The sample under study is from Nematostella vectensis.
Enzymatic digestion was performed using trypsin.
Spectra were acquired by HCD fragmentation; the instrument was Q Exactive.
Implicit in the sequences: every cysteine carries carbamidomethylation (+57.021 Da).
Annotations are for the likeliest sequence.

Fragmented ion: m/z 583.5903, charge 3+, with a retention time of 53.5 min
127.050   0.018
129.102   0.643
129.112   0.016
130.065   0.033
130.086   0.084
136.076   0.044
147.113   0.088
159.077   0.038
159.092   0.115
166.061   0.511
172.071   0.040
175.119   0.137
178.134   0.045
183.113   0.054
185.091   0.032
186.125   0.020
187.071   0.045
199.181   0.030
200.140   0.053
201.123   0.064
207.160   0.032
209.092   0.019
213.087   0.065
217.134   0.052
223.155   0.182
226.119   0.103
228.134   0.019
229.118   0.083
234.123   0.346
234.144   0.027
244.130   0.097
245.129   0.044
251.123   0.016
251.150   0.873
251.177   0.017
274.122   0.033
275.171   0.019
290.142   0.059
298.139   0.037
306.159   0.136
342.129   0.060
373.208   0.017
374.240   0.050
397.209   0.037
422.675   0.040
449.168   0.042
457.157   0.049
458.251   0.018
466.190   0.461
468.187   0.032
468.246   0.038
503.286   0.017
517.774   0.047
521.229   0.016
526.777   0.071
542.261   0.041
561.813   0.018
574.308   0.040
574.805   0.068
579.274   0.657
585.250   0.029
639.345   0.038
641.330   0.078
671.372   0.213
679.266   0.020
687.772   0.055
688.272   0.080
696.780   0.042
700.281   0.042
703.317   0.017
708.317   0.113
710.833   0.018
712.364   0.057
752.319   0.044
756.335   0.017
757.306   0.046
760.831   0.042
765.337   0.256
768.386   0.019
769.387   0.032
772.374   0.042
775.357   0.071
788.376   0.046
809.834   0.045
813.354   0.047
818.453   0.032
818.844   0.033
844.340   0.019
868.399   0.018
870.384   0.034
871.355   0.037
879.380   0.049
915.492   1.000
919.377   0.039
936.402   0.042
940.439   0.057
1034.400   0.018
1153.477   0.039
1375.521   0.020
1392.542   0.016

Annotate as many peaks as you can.
175.119 → y1
306.159 → y2
466.190 → y3
579.274 → y4
290.142 → y4++
708.317 → y5
765.337 → y6
879.380 → y7
936.402 → y8
1392.542 → y12
696.780 → y12++
760.831 → y13++
229.118 → b2
870.384 → b8
521.229 → b10++
449.168 → y3-NH3
919.377 → y8-NH3
1034.400 → y9-NH3
1375.521 → y12-NH3
687.772 → y12-H2O++
688.272 → y12-NH3++
752.319 → y13-NH3++
809.834 → y14-NH3++
201.123 → a2
342.129 → int PDE
457.157 → int PDED
129.112 → immonium R

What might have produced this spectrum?
IDKPDEDGNGELCMR
Posterior probability: 0.99
Probably co-isolated: IHPFPAEVAGK, charge 2, m/z 583.32; its peaks: y1 147.113, b2 251.150, y3 275.171, y4 374.240, y5 503.286, y7 671.372, y9 915.492